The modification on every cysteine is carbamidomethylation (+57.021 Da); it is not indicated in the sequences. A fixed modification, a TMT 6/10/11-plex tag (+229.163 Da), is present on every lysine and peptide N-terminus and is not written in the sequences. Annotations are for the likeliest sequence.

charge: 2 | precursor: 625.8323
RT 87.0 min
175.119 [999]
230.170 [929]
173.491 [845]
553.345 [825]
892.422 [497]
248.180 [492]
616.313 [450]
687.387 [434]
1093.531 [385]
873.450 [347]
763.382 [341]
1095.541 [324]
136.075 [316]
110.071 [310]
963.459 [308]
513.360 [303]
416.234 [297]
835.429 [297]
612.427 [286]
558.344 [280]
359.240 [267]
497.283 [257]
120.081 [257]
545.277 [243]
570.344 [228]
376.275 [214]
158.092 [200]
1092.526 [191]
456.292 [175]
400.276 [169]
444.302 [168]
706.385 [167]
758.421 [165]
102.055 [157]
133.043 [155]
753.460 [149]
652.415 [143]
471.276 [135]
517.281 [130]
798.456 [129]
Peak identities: 175.119 -> y1 | 230.170 -> tag ion | 892.422 -> b6 | 616.313 -> b4 | 763.382 -> b5 | 963.459 -> b7 | 416.234 -> b2 | 835.429 -> y7 | 359.240 -> y3 | 120.081 -> immonium F | 545.277 -> b3 | 158.092 -> y1-NH3 | 706.385 -> y6 | 102.055 -> immonium E | 517.281 -> a3
Call: ADEAFEALR, probability 0.99
PTMs: only the fixed ones | Molecular formula: C52[13C]4H88N13[15N]O18 | Calculated mass: 1249.6506 Da | Intensity explained: 43% | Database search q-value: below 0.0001 | Measured neutral mass: 1249.650 Da

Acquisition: Source species: Sus scrofa domesticus. Conditions of this sample: strain: Large White; material: myocardial tissue. Digestion was done with trypsin. The peptide ions were fragmented by HCD; the mass spectrometer was Orbitrap Fusion.